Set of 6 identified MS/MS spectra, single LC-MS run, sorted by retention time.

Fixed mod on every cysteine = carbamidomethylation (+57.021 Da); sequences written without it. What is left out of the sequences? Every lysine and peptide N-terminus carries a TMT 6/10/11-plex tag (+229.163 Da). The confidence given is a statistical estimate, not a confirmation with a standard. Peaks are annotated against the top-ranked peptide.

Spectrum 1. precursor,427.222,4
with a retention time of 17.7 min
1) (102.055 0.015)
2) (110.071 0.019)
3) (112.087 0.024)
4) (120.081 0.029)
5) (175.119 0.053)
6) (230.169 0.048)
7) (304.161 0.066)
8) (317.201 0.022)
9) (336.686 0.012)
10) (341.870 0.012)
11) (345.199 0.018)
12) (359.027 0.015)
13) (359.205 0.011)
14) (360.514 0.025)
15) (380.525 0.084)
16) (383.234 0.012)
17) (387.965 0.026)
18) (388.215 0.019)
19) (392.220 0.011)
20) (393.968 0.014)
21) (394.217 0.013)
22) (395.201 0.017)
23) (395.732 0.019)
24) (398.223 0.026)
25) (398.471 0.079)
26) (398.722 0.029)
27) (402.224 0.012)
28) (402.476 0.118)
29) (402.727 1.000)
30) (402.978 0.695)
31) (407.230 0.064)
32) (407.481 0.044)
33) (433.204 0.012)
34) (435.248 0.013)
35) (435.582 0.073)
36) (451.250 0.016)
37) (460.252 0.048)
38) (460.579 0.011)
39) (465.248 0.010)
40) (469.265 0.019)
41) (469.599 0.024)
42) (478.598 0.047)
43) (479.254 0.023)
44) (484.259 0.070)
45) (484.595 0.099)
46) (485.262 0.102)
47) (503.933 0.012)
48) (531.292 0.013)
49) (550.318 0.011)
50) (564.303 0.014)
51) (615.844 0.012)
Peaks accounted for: 175.119 -> y1 +R; 304.161 -> y2 +E; 433.204 -> y3 +E; 395.732 -> y4++ +K; 460.252 -> y5++ +E; 359.205 -> y6+++ +R; 317.201 -> b1 +S; 451.250 -> y5-H2O++; 345.199 -> b4-H3PO4++; 402.727 -> parent-H3PO4++++; 102.055 -> imm E; 112.087 -> imm R-NH3; 120.081 -> imm F; 230.169 -> cleaved tag; 402.978 -> parent-H3PO4++++ isotope
Top hit: SFS(+79.97)REKEER (high, 85%); alternatively S(+79.97)FSREKEER (very low, 15%)
The peaks do not settle the modification site.

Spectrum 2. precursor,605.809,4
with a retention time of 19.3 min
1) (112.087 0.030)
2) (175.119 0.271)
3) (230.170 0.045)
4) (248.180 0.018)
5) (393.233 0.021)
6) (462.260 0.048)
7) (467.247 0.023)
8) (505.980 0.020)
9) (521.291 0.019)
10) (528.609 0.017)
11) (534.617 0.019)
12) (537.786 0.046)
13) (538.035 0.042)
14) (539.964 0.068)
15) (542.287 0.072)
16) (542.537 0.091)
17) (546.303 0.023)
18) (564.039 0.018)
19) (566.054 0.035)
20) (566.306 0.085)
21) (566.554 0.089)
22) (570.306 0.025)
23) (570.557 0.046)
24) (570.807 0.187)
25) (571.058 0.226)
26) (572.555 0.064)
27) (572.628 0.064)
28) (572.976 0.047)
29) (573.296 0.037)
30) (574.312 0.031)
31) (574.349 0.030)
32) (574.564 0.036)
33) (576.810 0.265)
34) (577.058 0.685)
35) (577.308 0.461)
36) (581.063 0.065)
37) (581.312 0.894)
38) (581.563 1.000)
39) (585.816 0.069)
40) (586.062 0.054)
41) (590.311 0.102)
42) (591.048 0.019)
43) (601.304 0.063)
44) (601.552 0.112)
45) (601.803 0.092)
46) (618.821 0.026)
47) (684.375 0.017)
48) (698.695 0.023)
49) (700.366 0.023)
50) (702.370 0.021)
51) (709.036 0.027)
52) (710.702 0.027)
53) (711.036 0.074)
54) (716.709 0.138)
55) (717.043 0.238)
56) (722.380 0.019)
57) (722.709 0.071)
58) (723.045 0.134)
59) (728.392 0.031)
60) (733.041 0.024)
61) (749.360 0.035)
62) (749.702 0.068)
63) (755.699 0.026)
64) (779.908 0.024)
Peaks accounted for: 175.119 -> y1 +R; 462.260 -> y5++; 570.306 -> y7++ +TD; 618.821 -> y8++ +P; 393.233 -> b1 +Y; 521.291 -> b2 +Q; 749.360 -> b10++; 711.036 -> b13+++ +KEF; 590.311 -> b3-H3PO4; 700.366 -> b10-H3PO4++; 581.312 -> parent-H3PO4++++; 601.304 -> parent-H2O++++; 601.552 -> parent-NH3++++; 112.087 -> imm R-NH3; 230.170 -> cleaved tag; 581.563 -> parent-H3PO4++++ isotope; 601.803 -> parent-NH3++++ isotope
Top hit: YQS(+79.97)PSRRPTDKEFDR (high, 95%); alternatively YQSPS(+79.97)RRPTDKEFDR (very low, 5%)
The peaks do not settle the modification site.

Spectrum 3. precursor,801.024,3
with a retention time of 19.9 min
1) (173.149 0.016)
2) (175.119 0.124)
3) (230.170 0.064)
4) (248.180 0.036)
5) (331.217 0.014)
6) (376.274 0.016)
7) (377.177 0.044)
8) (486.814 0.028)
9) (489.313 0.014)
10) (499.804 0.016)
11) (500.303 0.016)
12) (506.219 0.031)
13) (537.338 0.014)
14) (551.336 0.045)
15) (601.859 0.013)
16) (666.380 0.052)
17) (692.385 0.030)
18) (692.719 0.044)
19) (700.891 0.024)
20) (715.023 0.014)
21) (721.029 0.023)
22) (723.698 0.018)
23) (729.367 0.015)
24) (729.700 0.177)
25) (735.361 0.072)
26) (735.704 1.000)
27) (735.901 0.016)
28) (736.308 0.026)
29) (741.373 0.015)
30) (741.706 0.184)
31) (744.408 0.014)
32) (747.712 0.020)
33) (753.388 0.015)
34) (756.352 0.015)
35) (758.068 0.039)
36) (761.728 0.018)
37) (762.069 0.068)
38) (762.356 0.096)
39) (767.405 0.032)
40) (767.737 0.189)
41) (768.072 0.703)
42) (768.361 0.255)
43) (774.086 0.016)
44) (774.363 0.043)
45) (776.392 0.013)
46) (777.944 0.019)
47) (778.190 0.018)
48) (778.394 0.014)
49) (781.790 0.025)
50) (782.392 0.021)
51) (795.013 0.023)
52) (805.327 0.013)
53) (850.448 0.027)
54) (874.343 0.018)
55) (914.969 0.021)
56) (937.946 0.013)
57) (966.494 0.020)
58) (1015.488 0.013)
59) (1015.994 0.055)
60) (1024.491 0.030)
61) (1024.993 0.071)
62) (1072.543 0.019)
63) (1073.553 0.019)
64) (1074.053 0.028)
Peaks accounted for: 175.119 -> y1 +R; 377.177 -> y3 +SD; 506.219 -> y4 +E; 736.308 -> y6 +TE; 331.217 -> b1 +T; 486.814 -> b5++; 551.336 -> b6++ +E; 601.859 -> b7++ +T; 666.380 -> b8++ +E; 805.327 -> y7-H3PO4; 700.891 -> b9-H3PO4++; 741.373 -> b9-NH3++; 768.361 -> parent-H3PO4+++; 795.013 -> parent-H2O+++; 230.170 -> cleaved tag
Top hit: TANVKETES(+79.97)S(+79.97)TEESDR (high, 90%); alternatively TANVKETES(+79.97)ST(+79.97)EESDR (very low, 10%)
The peaks do not settle the modification site.

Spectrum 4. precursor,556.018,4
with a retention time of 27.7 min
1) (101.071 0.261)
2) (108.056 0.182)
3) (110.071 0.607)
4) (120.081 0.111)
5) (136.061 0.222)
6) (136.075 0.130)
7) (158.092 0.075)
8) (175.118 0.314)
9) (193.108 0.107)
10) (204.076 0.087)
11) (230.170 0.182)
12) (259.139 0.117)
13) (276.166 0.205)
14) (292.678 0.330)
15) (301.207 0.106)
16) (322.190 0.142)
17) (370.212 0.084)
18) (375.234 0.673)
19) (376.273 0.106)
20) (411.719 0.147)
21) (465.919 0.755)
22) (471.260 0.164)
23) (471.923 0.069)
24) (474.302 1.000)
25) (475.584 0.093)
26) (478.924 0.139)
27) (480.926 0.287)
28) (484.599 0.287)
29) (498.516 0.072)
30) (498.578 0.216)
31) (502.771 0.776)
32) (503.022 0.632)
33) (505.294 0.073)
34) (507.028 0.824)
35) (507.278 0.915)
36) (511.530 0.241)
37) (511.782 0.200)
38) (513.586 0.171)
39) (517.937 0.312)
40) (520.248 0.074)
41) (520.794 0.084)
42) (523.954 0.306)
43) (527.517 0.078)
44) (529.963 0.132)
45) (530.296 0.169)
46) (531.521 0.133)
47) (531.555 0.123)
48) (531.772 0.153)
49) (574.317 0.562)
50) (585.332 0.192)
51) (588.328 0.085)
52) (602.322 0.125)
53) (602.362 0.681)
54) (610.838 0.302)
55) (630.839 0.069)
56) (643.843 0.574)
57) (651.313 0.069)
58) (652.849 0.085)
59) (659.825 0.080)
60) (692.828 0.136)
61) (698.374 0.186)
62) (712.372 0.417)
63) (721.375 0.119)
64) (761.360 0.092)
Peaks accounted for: 175.118 -> y1 +R; 276.166 -> y2 +T; 375.234 -> y3 +V; 474.302 -> y4 +V; 602.362 -> y5 +Q; 370.212 -> y6++ +H; 301.207 -> b1 +A; 505.294 -> b3 +FG; 520.248 -> b7++; 651.313 -> b9++ +VY; 158.092 -> y1-NH3; 259.139 -> y2-NH3; 585.332 -> y5-NH3; 292.678 -> y5-H2O++; 574.317 -> b4-H3PO4; 471.260 -> b7-H3PO4++; 520.794 -> b8-H3PO4++; 602.322 -> b9-H3PO4++; 692.828 -> b10-H3PO4++; 761.360 -> b11-H3PO4++; 531.521 -> parent-H3PO4++++; 101.071 -> imm Q; 110.071 -> imm H; 120.081 -> imm F; 136.075 -> imm Y; 230.170 -> cleaved tag; 531.772 -> parent-H3PO4++++ isotope
Top hit: AFGS(+79.97)PNRVYT(+79.97)HQVVTR (high, 85%); alternatively AFGS(+79.97)PNRVY(+79.97)THQVVTR (very low, 10%)
The peaks do not settle the modification site.

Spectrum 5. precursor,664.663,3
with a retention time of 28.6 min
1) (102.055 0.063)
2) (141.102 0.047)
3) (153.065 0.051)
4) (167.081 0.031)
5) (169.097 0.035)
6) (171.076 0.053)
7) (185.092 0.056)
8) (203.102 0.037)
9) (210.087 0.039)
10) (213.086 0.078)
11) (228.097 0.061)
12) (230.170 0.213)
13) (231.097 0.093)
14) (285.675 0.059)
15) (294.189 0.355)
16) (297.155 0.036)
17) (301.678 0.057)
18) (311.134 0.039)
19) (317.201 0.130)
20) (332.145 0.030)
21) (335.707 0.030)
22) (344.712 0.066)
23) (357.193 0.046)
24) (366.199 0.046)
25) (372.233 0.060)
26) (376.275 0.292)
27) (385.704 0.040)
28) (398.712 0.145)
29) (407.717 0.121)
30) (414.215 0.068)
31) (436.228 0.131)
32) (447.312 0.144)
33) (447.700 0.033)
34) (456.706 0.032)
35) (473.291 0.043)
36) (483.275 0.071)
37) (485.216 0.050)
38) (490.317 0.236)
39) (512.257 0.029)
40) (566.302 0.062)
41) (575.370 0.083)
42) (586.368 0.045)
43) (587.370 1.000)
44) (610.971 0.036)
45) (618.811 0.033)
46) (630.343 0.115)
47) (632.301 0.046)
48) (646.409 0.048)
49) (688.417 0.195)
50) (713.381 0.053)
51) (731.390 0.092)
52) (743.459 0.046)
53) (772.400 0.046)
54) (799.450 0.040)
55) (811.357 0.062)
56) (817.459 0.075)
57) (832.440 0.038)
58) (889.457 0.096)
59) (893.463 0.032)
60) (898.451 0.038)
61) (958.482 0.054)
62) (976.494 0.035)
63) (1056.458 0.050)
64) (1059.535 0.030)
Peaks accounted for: 376.275 -> y1 +K; 490.317 -> y2 +N; 587.370 -> y3 +P; 294.189 -> y3++; 688.417 -> y4 +T; 344.712 -> y4++; 817.459 -> y5 +E; 317.201 -> b1 +S; 473.291 -> y2-NH3; 285.675 -> y3-NH3++; 335.707 -> y4-H2O++; 799.450 -> y5-H2O; 483.275 -> b3-H3PO4; 630.343 -> b4-H3PO4; 731.390 -> b5-H3PO4; 811.357 -> b5-H2O; 832.440 -> b6-H3PO4; 889.457 -> b7-H3PO4; 976.494 -> b8-H3PO4; 1056.458 -> b8-H2O; 185.092 -> int. TT-H2O; 203.102 -> int. TT; 213.086 -> int. TE-H2O; 231.097 -> int. TE; 332.145 -> int. TET; 102.055 -> imm E; 230.170 -> cleaved tag
Top hit: SPS(+79.97)FTTGSTETPNK (high, 95%)

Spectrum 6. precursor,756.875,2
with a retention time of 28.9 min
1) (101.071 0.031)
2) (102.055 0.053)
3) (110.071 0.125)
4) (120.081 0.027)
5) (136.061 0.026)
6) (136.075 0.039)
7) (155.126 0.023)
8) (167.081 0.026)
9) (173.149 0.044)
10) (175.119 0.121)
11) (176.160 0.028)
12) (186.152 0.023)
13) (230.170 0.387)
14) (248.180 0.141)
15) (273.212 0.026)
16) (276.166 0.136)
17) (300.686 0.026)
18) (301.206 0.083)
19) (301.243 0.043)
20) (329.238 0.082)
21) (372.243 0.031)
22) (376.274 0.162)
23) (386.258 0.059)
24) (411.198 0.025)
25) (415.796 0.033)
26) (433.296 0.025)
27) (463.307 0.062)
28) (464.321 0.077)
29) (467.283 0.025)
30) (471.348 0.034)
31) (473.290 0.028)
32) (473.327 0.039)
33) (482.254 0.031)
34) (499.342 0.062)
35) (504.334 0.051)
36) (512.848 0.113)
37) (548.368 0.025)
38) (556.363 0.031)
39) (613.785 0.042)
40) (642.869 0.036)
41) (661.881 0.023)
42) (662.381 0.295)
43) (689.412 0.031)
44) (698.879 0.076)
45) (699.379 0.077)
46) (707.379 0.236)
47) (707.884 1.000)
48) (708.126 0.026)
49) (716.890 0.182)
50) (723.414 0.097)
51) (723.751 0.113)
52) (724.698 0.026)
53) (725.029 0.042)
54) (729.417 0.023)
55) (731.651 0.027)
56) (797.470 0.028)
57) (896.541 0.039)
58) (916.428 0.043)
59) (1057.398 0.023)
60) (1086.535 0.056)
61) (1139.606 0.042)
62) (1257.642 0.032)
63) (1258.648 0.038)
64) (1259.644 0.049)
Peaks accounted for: 175.119 -> y1 +R; 276.166 -> y2 +T; 329.238 -> b1 +V; 386.258 -> b2 +G; 499.342 -> b3 +I; 556.363 -> b4 +G; 797.470 -> b7 +PGS; 896.541 -> b8 +V; 916.428 -> y9-H3PO4; 1086.535 -> y11-H3PO4; 1139.606 -> b10-H3PO4; 301.243 -> a1; 471.348 -> a3; 707.884 -> parent-H3PO4++; 230.170 -> cleaved tag
Top hit: VGIGPGSVCT(+79.97)TR (high, 95%)

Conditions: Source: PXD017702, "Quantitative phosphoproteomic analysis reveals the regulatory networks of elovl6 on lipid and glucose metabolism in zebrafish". Origin (species): Danio rerio. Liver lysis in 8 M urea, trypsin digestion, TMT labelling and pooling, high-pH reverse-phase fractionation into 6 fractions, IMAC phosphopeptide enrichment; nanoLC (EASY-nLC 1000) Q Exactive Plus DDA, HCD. Experimental condition: material: liver; extract: IMAC phosphopeptide enrichment; tmt mix: wild type and elovl6 knockout livers. The protease used was trypsin. Instrument used: Q Exactive Plus. Fragmentation used: HCD.